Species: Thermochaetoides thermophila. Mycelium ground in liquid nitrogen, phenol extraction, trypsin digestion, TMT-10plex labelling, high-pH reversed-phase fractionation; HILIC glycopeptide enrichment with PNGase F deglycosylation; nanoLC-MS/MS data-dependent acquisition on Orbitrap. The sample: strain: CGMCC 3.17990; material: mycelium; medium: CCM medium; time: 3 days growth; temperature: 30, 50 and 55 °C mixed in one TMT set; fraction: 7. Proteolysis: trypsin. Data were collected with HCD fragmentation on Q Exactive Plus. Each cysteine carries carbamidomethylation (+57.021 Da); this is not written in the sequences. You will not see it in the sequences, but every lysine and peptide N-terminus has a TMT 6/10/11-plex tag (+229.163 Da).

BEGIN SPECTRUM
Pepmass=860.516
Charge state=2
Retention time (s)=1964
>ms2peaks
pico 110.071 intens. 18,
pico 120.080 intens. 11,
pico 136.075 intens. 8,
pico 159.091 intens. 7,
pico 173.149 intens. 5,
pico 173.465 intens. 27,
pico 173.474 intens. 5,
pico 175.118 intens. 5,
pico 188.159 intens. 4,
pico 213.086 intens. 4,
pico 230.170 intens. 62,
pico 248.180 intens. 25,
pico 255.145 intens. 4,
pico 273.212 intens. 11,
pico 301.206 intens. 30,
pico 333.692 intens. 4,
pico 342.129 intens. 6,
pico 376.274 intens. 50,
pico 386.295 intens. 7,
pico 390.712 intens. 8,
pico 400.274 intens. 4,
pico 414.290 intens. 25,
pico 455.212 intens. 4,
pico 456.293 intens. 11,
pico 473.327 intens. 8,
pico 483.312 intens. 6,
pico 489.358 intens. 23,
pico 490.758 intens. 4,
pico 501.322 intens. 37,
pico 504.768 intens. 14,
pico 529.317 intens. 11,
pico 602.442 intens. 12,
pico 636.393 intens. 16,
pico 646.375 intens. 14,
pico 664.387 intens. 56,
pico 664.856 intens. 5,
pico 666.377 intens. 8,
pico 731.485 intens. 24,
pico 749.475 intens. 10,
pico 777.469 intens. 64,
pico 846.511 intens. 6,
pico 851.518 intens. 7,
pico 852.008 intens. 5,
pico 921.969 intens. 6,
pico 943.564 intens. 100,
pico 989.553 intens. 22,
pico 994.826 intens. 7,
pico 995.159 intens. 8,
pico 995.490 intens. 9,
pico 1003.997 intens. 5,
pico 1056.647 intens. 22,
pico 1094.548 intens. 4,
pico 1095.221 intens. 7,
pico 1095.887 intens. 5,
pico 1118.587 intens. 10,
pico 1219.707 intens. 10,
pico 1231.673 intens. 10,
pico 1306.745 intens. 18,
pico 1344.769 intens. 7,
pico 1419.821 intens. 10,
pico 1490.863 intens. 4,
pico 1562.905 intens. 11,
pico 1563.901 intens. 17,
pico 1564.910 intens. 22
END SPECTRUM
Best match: ALSYLPDELLK
Conf.: secure, 99%
Modified residues: only the fixed ones
Elemental formula: C75[13C]8H136N14[15N]2O22
Monoisotopic mass: 1719.0224 Da
Organism: Chaetomium thermophilum
Measured neutral mass: 1719.017 Da
Stretches of unproven order: none
Peak annotations:
  136.08 immonium Y
  213.09 int. PD
  230.17 intact tag
  273.21 a_1
  301.21 b_1
  342.13 int. PDE
  376.27 y_1
  386.30 a_2
  414.29 b_2
  455.21 int. LPDE
  473.33 a_3
  483.31 b_3-H2O
  489.36 y_2
  501.32 b_3
  602.44 y_3
  636.39 a_4
  646.38 b_4-H2O
  664.39 b_4
  731.49 y_4
  749.48 a_5
  777.47 b_5
  846.51 y_5
  851.52 prec-H2O(2+)
  852.01 prec-NH3(2+)
  943.56 y_6
  989.55 b_7
  1056.65 y_7
  1118.59 b_8
  1219.71 y_8
  1231.67 b_9
  1306.75 y_9
  1344.77 b_10
  1419.82 y_10